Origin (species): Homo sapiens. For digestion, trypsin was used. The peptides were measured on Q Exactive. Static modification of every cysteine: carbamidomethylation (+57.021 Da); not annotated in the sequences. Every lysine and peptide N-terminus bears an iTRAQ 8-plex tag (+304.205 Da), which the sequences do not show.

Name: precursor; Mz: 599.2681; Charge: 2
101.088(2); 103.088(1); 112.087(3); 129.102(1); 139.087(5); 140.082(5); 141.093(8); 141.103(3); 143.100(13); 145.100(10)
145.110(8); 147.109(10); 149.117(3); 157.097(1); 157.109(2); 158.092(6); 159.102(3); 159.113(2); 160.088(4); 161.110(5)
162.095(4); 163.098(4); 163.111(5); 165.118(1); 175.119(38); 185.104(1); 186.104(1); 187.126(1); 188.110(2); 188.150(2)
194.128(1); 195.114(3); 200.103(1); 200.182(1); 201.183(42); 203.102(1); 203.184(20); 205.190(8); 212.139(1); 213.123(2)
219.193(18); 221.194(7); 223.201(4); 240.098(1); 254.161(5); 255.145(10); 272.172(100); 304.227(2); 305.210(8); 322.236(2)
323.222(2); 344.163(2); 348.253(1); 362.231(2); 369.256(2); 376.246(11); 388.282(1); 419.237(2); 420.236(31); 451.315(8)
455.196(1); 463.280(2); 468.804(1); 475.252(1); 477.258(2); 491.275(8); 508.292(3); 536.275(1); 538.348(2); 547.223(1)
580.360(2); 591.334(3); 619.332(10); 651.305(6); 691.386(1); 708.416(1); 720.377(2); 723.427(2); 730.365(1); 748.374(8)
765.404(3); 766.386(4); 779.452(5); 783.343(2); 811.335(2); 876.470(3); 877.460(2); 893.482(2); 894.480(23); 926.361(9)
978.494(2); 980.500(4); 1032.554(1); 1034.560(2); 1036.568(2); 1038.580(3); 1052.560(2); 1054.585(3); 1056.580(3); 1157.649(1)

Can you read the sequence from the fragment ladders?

The precursor has m/z 599.2681 and charge 2+, which gives a neutral mass of 1196.522 Da.

y ions: C-terminus first, starting mass water plus a proton (19.018):
y1 175.119: +156.101 = R
y2 272.172: +97.053 = P
y4 547.223: +275.051 = tentatively C(+57.02) + D, order unknown
The whole peptide (MH+) lies 650.31 above the last y ion, matching tentatively C(+57.02) + W, after taking off the terminal +304.21, order unknown

b ladder as read from the N-terminus, with a proton (1.007) as the base:
b1 376.246: +375.239 = A with the terminal +304.21
b2 536.275: +160.029 = C(+57.02)
b3 651.305: +115.030 = D
b4 811.335: +160.030 = C(+57.02)
b5 926.361: +115.026 = D
What is left from the last b ion to MH+ less water: 253.16 = tentatively P + R, order unknown

Peptide match ACDCDPR; calc. mass 1196.522 Da.

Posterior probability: 0.95
Peak identities: imm R-NH3 112.087; y1-H2O 157.109; y1-NH3 158.092; y1 175.119; y2-H2O 254.161; y2-NH3 255.145; y2 272.172; tag ion 305.210; a1 348.253; b1 376.246; a2 508.292; b2 536.275; y4 547.223; b3 651.305; a4 783.343; b4 811.335; b5 926.361